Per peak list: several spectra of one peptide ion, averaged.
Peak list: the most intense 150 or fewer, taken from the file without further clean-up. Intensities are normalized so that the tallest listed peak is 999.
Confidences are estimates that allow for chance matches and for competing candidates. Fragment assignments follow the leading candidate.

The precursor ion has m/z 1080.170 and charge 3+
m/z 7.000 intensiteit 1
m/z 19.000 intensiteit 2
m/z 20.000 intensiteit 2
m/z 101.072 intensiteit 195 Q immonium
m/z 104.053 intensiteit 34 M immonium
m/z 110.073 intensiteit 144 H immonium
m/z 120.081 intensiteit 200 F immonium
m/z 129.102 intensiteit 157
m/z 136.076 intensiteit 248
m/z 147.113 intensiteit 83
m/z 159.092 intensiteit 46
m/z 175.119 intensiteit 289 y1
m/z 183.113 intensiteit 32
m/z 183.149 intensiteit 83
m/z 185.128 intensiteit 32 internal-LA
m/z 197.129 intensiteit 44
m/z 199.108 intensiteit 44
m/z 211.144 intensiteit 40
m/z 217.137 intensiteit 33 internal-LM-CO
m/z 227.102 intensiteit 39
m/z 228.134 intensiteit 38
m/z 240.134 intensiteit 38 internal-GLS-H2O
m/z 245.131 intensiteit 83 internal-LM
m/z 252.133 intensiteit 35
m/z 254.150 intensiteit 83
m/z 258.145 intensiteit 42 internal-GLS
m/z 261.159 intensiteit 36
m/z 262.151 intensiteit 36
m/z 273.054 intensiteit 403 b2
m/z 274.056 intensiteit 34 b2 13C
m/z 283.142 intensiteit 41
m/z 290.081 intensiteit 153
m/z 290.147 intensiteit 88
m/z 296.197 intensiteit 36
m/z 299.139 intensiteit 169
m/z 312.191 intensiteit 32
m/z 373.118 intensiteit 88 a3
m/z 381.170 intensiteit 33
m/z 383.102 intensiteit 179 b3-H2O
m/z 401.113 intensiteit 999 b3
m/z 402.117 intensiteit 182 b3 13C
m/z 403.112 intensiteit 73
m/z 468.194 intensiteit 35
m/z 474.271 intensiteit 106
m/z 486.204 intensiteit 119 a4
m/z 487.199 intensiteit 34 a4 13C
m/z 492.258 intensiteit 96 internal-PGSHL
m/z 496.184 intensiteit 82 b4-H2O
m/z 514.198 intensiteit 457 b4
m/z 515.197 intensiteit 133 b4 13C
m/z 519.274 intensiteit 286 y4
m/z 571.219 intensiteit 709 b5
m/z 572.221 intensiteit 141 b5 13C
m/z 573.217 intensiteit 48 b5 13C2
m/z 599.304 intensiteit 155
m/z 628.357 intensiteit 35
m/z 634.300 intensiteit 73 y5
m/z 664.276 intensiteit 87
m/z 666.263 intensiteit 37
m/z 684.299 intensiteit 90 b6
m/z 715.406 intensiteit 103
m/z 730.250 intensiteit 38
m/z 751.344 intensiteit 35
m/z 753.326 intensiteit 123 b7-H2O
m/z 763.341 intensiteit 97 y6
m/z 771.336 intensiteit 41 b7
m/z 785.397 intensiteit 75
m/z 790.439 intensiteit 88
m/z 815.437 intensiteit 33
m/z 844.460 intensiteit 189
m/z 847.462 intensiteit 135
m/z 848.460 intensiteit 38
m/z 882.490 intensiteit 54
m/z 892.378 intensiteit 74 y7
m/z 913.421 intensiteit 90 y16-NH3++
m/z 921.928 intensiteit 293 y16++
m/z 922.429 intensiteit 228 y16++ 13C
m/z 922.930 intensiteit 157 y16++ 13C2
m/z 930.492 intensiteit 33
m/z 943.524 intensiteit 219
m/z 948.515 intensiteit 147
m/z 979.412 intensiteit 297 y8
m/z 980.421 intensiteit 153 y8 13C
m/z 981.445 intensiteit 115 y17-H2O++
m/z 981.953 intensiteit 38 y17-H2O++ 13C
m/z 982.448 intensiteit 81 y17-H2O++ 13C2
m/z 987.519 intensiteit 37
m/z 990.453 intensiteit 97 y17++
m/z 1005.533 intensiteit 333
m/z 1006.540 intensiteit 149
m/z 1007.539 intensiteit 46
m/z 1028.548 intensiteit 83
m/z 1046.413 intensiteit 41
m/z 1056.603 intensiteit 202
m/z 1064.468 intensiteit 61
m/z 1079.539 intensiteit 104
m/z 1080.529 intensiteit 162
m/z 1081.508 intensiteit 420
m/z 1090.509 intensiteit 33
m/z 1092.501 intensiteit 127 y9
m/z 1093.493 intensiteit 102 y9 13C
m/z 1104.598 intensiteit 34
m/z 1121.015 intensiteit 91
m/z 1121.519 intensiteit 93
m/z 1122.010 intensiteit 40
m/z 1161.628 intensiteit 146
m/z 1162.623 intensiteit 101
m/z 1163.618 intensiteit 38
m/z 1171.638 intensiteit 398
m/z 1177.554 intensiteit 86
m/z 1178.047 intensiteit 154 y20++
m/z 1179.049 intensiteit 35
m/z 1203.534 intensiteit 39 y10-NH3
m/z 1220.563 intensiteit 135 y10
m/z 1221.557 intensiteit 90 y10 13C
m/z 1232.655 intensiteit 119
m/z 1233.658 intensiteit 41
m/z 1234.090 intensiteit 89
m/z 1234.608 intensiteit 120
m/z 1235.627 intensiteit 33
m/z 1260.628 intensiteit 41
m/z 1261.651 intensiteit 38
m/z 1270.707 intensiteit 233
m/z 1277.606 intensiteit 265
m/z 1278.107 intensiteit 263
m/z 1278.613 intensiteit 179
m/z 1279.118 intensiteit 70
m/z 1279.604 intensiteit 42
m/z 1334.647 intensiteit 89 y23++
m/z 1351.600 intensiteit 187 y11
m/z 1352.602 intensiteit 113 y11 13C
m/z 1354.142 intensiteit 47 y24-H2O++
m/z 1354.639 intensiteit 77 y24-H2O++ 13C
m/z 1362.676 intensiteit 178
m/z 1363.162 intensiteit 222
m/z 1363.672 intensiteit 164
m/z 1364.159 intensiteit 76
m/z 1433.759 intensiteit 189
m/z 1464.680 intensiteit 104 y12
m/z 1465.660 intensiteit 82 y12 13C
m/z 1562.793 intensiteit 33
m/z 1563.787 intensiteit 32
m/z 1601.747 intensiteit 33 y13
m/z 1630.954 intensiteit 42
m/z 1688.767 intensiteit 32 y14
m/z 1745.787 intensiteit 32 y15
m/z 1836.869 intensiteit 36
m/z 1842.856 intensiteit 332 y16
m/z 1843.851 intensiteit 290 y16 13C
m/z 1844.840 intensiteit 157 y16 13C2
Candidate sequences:
* C[Pyro-carbamidomethyl]EQLGLSLLN[Deamidated]FHPGSHLMQISEEDC[Carbamidomethyl]LAR (99%)
Matched intensity: 52%; Protein: Endonuclease 4 (nfo, P0A6C1); Taxon: Escherichia coli

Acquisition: The material is from Escherichia coli. The method of fragmentation was HCD.